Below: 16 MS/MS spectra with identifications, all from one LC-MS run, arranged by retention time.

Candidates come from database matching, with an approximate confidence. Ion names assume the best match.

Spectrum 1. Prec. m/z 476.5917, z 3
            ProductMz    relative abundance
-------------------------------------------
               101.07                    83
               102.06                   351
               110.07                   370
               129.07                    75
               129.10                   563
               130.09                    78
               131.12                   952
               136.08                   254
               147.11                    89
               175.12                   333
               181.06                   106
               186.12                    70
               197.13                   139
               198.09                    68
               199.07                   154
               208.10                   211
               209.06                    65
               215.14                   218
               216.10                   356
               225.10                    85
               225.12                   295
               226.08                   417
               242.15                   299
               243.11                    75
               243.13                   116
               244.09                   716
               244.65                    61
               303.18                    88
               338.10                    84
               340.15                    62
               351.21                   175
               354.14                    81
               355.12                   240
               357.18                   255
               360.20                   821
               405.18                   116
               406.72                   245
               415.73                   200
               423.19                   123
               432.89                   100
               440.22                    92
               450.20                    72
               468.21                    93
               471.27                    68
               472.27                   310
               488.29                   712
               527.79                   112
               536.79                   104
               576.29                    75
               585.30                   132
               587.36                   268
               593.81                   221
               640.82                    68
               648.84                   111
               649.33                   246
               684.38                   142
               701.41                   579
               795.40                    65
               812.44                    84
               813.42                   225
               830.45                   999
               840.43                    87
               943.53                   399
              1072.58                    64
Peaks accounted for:
175.12  y1+ +R
303.18  y2+ +Q
360.20  y3+ +G
488.29  y4+ +K
244.65  y4++
587.36  y5+ +V
701.41  y6+ +N
351.21  y6++
830.45  y7+ +E
415.73  y7++
943.53  y8+ +I
472.27  y8++
1072.58  y9+ +E
536.79  y9++
593.81  y10++ +N
242.15  b2+ +LQ
471.27  y4-NH3+
684.38  y6-NH3+
812.44  y7-H2O+
813.42  y7-NH3+
406.72  y7-H2O++
527.79  y9-H2O++
585.30  y10-NH3++
648.84  y11-H2O++
649.33  y11-NH3++
225.12  b2-NH3+
468.21  b4-NH3+
186.12  int. KG
215.14  int. EI-CO
216.10  int. NE-CO
226.08  int. NE-H2O
243.11  int. QN
243.13  int. EI
244.09  int. NE
357.18  int. NEI
101.07  immonium Q
102.06  immonium E
Best candidate: LQNEIENVKGQR
How sure: firm

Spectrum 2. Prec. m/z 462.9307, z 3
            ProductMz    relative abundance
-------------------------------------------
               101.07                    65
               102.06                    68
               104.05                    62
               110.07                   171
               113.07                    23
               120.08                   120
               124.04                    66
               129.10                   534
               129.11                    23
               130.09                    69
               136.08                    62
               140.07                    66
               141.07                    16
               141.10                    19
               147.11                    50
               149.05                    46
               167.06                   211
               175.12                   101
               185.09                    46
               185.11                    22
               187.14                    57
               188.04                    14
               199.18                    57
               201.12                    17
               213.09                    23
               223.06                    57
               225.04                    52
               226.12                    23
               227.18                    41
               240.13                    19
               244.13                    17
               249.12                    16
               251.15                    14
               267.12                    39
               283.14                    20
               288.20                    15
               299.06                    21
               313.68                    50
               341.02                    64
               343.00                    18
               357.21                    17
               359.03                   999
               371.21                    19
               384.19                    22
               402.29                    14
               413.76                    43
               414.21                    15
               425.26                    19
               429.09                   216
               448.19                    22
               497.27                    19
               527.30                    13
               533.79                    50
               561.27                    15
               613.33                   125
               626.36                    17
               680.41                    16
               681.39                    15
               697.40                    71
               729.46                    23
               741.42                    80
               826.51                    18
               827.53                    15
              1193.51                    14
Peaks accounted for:
147.11  y1+ +K
729.46  y7+
826.51  y8+ +P
413.76  y8++
448.19  b4+
561.27  b5+ +I
129.10  y1-H2O+
130.09  y1-NH3+
357.21  y3-NH3+
141.07  b2-CH4SO+
384.19  b4-CH4SO+
497.27  b5-CH4SO+
104.05  immonium M
Best candidate: GM[Oxidation]KDIPGGKINIK
How sure: good

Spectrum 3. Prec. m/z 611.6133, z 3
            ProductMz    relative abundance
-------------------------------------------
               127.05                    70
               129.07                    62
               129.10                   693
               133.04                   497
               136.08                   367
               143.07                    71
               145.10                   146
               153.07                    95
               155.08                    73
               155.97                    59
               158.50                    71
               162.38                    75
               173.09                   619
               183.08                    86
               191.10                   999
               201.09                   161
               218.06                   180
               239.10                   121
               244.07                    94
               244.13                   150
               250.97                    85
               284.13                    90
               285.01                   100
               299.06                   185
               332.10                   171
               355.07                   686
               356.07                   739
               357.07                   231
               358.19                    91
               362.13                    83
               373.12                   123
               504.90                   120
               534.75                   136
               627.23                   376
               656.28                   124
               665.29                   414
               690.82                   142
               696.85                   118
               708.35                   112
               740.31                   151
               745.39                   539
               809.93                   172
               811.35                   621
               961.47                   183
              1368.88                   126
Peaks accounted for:
191.10  y2+ +TA
218.06  b2+ +C[Carbamidomethyl]G
332.10  b3+ +N
627.23  b6+ +TGH
740.31  b7+ +L
811.35  b8+ +A
534.75  b10++ +KE
665.29  b12++ +C[Carbamidomethyl]T
173.09  y2-H2O+
244.13  y3-H2O+
656.28  b12-H2O++
133.04  a1+
183.08  int. EA-H2O
201.09  int. EA
Best candidate: C[Carbamidomethyl]GNTGHLAKEC[Carbamidomethyl]TIEATA
How sure: firm

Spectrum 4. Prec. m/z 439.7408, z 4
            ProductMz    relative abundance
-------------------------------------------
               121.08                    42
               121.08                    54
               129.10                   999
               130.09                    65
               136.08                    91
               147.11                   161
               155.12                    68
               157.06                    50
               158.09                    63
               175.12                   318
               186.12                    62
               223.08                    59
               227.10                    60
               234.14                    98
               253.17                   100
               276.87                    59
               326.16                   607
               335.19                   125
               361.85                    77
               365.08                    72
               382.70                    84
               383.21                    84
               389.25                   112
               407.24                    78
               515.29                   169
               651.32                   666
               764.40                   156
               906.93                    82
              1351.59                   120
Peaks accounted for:
147.11  y1+ +K
234.14  y2+ +S
335.19  y3+ +T
651.32  b5+
326.16  b5++
764.40  b6+ +I
382.70  b6++
129.10  y1-H2O+
130.09  y1-NH3+
253.17  b2-NH3+
186.12  int. GK
Best candidate: IRHEDIVMEGKLTSK
How sure: good

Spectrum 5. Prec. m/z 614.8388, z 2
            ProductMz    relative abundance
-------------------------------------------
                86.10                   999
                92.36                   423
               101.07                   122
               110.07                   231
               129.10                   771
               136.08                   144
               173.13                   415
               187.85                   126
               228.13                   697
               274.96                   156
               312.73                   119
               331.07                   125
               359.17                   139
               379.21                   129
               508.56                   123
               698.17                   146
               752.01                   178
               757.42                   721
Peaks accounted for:
757.42  y7+
379.21  y7++
228.13  b3+ +GGI
359.17  b4+ +M
129.10  y1-H2O+
86.10  immonium L/I
101.07  immonium Q
Best candidate: GGIMLPEKAQGK
How sure: good

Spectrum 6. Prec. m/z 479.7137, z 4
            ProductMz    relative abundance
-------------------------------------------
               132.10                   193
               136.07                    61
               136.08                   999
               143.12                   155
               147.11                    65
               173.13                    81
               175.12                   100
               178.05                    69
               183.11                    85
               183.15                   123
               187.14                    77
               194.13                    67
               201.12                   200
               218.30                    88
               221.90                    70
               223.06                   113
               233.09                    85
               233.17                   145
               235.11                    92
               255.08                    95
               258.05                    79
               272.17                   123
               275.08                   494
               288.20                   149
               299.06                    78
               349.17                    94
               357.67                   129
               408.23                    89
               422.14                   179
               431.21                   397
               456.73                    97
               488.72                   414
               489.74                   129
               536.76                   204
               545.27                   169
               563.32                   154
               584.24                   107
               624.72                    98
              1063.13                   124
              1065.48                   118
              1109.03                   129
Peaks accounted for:
147.11  y1+ +K
357.67  y5++
431.21  y6++ +F
488.72  y7++ +D
545.27  y8++ +L
275.08  b2+ +NC[Carbamidomethyl]
422.14  b3+ +F
349.17  y5-NH3++
536.76  y8-NH3++
258.05  b2-NH3+
136.08  immonium Y
Best candidate: NC[Carbamidomethyl]FQNYLDFHRC[Carbamidomethyl]NK
How sure: firm
From protein: Cytochrome c oxidase subunit (LOC106576860, A0A1S3N461)

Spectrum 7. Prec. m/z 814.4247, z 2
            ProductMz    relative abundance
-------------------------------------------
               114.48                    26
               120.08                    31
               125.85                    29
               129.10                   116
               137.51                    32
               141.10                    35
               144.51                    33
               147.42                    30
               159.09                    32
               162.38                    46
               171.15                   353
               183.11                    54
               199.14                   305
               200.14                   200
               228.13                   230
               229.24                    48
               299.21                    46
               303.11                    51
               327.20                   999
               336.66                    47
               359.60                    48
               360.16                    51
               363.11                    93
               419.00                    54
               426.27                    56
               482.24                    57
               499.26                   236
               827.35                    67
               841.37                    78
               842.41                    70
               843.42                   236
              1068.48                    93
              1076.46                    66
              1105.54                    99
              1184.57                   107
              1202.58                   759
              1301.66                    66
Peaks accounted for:
499.26  y4+
843.42  y8+
1105.54  y10+ +FD
1202.58  y11+ +P
1301.66  y12+ +V
199.14  b2+ +VV
327.20  b3+ +Q
426.27  b4+ +V
129.10  y1-H2O+
482.24  y4-NH3+
1184.57  y11-H2O+
171.15  a2+
299.21  a3+
200.14  int. VQ-CO
228.13  int. VQ
360.16  int. PFD
120.08  immonium F
Best candidate: VVQVPFDSSGLHTNK
How sure: good
From protein: Macrophage-capping protein (LOC106560322, A0A1S3KJ37)

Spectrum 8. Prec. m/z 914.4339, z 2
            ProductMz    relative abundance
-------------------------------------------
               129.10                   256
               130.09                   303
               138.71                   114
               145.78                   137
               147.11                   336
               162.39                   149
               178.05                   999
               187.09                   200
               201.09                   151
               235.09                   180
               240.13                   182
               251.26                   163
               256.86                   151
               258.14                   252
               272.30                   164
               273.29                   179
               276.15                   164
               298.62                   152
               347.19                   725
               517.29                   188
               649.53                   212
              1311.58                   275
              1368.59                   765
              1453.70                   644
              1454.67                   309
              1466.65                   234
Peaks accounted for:
147.11  y1+ +K
276.15  y2+ +E
347.19  y3+ +A
517.29  y5+ +GI
1311.58  b10+
1368.59  b11+ +G
129.10  y1-H2O+
130.09  y1-NH3+
258.14  y2-H2O+
235.09  a2+
201.09  int. AE
Best candidate: MMEEIRTQYEGIAEK
How sure: good

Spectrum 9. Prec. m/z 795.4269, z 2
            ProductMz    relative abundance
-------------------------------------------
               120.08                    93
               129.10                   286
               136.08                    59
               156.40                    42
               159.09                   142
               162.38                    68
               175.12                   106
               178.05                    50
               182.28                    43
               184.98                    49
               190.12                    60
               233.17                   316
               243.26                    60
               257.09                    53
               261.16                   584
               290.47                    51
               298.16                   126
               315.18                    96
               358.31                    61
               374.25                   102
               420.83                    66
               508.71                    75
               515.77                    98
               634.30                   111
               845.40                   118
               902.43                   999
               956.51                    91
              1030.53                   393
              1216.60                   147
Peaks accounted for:
175.12  y1+ +R
845.40  y8+
902.43  y9+ +G
1030.53  y10+ +K
515.77  y10++
1216.60  y11+ +W
261.16  b2+ +IF
374.25  b3+ +I
233.17  a2+
315.18  int. WK
120.08  immonium F
159.09  immonium W
Best candidate: IFIWKGPSANTAER
How sure: good
From protein: Macrophage-capping protein (LOC106560322, A0A1S3KJ37)

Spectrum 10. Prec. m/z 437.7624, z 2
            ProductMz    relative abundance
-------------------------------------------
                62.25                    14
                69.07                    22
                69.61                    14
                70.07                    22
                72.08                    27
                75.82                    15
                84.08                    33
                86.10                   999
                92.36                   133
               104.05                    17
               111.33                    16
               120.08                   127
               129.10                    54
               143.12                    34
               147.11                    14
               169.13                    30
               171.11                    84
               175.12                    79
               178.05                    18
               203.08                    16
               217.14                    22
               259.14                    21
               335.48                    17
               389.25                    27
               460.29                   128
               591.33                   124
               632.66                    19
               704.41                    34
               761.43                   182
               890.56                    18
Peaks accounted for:
175.12  y1+ +R
389.25  y3+ +LT
460.29  y4+ +A
591.33  y5+ +M
704.41  y6+ +L
761.43  y7+ +G
171.11  b2+ +IG
259.14  y2-NH3+
143.12  a2+
203.08  int. MA
86.10  immonium L/I
104.05  immonium M
Best candidate: IGLMALTR
How sure: firm
From protein: carbonyl reductase (NADPH) (LOC106586631, A0A1S3PPP0)

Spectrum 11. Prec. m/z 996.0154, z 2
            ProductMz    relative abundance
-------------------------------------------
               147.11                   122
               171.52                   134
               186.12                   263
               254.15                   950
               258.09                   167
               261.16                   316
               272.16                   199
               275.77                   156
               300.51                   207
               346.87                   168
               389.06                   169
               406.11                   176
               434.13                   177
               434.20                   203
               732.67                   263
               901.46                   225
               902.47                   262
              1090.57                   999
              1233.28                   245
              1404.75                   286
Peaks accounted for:
147.11  y1+ +K
261.16  y3+ +GG
1090.57  y11+
272.16  b3+ +ATV
901.46  b9+
186.12  y2-H2O+
254.15  b3-H2O+
Best candidate: ATVVSEGKEPAGFWSALGGK
How sure: good
From protein: Gelsolin (LOC106584171, A0A1S3PAL0)

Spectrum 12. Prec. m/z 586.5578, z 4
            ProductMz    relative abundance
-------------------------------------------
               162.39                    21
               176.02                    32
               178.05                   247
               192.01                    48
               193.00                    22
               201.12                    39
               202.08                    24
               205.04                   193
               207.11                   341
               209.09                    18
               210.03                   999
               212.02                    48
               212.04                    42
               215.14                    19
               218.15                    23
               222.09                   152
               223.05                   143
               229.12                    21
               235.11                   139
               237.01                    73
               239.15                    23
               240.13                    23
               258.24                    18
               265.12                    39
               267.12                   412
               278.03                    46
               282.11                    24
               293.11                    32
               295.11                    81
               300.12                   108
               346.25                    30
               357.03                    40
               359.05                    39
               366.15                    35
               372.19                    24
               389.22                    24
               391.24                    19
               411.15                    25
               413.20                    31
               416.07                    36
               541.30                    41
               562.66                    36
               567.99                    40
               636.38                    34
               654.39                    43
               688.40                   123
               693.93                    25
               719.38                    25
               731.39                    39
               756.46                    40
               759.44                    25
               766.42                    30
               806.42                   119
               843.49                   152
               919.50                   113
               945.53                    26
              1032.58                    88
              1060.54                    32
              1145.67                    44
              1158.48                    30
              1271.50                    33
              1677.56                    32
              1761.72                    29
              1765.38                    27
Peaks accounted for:
218.15  y2+ +AK
346.25  y3+ +K
719.38  y6+ +NMQ
806.42  y7+ +S
919.50  y8+ +L
1032.58  y9+ +L
1145.67  y10+ +L
693.93  y12++ +IK
843.49  y15++ +PSD
562.66  y15+++
295.11  b2+ +MY
366.15  b3+ +A
201.12  y2-NH3+
267.12  a2+
282.11  int. PSD-H2O
300.12  int. PSD
413.20  int. PSDI
541.30  int. PSDIK
Best candidate: MYAYEPSDIKLLLSNMQKAK
How sure: firm
From protein: Anterior gradient protein 2 homolog (AGR2, B5X5B5)

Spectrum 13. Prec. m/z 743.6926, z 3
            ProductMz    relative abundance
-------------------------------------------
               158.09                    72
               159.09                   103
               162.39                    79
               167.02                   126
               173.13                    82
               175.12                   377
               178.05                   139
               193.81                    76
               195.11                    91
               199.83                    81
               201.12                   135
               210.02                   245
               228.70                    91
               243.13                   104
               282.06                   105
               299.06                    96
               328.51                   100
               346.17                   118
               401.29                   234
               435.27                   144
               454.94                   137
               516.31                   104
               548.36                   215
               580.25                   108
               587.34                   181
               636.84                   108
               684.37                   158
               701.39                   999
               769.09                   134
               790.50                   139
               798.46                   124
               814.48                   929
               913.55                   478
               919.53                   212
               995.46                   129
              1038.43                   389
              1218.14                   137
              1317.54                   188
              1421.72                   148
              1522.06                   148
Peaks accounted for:
175.12  y1+ +R
401.29  y3+ +IL
516.31  y4+ +D
587.34  y5+ +A
701.39  y6+ +N
814.48  y7+ +L
913.55  y8+ +V
1038.43  b9+
158.09  y1-NH3+
684.37  y6-NH3+
173.13  int. SL-CO
201.12  int. SL
243.13  int. LE
Best candidate: MKSSC[Carbamidomethyl]SLEDMFVLNADILR
How sure: good

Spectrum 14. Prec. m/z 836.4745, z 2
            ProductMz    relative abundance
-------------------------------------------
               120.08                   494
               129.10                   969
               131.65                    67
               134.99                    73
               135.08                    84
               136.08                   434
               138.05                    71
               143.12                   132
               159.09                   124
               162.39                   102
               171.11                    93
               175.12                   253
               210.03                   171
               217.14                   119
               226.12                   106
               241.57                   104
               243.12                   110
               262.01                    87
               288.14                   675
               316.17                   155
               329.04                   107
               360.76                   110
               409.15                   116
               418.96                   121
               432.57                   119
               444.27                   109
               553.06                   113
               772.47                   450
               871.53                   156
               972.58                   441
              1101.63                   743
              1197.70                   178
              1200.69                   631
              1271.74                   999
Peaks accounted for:
175.12  y1+ +R
772.47  y6+
871.53  y7+ +V
972.58  y8+ +T
1101.63  y9+ +E
1200.69  y10+ +V
1271.74  y11+ +A
288.14  b3+ +GVM
129.10  a2+
143.12  int. AV-CO
171.11  int. AV
316.17  int. MLA
Best candidate: GVMLAVETVINELKR
How sure: firm
From protein: 60 kDa heat shock protein, mitochondrial (LOC106586369, A0A1S3PN43)

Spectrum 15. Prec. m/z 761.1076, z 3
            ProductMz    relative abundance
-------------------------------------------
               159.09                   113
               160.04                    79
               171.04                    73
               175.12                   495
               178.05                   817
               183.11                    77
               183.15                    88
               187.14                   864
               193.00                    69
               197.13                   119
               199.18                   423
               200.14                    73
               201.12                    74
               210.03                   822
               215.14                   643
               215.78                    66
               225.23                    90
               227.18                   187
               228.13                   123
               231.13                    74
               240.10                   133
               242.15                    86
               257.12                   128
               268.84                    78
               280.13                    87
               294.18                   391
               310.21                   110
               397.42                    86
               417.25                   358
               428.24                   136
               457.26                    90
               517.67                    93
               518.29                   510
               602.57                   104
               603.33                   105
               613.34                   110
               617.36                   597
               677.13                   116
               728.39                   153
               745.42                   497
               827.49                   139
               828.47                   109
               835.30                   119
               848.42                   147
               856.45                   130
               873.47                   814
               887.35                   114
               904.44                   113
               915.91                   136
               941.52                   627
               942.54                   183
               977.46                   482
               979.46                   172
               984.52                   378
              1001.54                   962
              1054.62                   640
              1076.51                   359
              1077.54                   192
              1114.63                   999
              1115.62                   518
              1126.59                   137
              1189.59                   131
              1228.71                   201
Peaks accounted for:
175.12  y1+ +R
417.25  y3+ +LE
518.29  y4+ +T
617.36  y5+ +V
745.42  y6+ +Q
873.47  y7+ +Q
1001.54  y8+ +Q
1114.63  y9+ +L
215.14  b2+ +TL
457.26  b4+ +LE
827.49  b7+ +KEL
941.52  b8+ +N
1054.62  b9+ +I
728.39  y6-NH3+
856.45  y7-NH3+
428.24  y7-H2O++
984.52  y8-NH3+
197.13  b2-H2O+
310.21  b3-H2O+
187.14  a2+
183.11  int. VT-H2O
199.18  int. LL-CO
200.14  int. LN-CO
201.12  int. VT
227.18  int. LL
228.13  int. LN
242.15  int. LQ
257.12  int. QQ
Best candidate: TLLEKELNILLQQQVTLER
How sure: firm
From protein: Periplakin isoform X1 (LOC106606188, A0ABM3EWT7)

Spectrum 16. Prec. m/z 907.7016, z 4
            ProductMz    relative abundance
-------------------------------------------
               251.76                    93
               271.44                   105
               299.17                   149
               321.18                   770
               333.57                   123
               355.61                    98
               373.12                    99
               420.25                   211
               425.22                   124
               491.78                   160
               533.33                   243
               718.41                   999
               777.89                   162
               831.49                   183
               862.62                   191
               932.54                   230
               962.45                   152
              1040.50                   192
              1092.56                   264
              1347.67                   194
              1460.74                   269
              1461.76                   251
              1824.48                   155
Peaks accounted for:
321.18  y3+ +SSK
420.25  y4+ +V
533.33  y5+ +I
718.41  y7+ +GQ
831.49  y8+ +L
932.54  y9+ +T
1092.56  y10+ +C[Carbamidomethyl]
1460.74  b13+
299.17  int. LGQ
Best candidate: LGVYDIDNRSVDLKDDDFLGGVEC[Carbamidomethyl]TLGQIVSSK
How sure: good
From protein: Copine-3 (cpne1, A0A1S3L8E0)

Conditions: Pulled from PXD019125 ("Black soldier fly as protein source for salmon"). Sample species: Salmo salar. The proteins were cleaved with trypsin. Fragmentation by HCD; spectra measured on Q Exactive.